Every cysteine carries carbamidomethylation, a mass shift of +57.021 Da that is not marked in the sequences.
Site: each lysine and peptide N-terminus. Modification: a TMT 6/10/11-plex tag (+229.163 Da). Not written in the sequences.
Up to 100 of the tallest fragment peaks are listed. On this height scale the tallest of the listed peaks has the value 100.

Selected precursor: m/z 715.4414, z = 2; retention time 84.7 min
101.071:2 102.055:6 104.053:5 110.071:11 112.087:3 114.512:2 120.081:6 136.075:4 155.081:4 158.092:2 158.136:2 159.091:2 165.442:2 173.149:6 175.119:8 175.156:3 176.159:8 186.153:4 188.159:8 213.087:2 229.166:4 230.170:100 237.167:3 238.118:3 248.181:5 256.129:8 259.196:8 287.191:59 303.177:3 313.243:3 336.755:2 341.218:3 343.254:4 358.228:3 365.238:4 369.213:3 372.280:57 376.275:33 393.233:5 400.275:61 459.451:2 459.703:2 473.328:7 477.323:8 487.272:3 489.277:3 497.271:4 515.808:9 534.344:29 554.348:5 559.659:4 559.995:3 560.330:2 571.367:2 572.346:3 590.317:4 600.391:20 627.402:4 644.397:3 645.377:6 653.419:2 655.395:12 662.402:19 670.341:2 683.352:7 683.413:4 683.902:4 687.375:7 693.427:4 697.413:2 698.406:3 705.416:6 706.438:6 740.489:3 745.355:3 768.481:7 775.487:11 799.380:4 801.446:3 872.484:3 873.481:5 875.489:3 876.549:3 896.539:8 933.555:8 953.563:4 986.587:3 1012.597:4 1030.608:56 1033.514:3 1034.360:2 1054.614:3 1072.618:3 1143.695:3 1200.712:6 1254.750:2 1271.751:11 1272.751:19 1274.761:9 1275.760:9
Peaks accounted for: 376.28: y1; 477.32: y2; 534.34: y3; 662.40: y4; 775.49: y5; 933.56: y7; 1030.61: y8; 515.81: y8++; 1143.70: y9; 572.35: y9++; 287.19: b1; 400.28: b2; 554.35: b4; 655.40: b5; 768.48: b6; 896.54: b7; 953.56: b8; 1054.61: b9; 644.40: y4-H2O; 645.38: y4-NH3; 1012.60: y8-H2O; 259.20: a1; 372.28: a2; 627.40: a5; 740.49: a6; 706.44: p-H2O++; 155.08: internal-PG; 238.12: internal-PGT-H2O; 256.13: internal-PGT; 369.21: internal-LPGT; 497.27: internal-PGTLQ; 101.07: imm Q; 230.17: intact tag
Hits:
1. GLPGTLQGTK - 99%
Modified residues: only the fixed ones
Error: -1.7 ppm
Species: Mus musculus
Observed mass: 1428.868 Da
Order not shown by the fragments: none

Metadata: Species sampled: Mus musculus. Peptides were produced with trypsin as the protease. Which instrument and fragmentation? Q Exactive and HCD.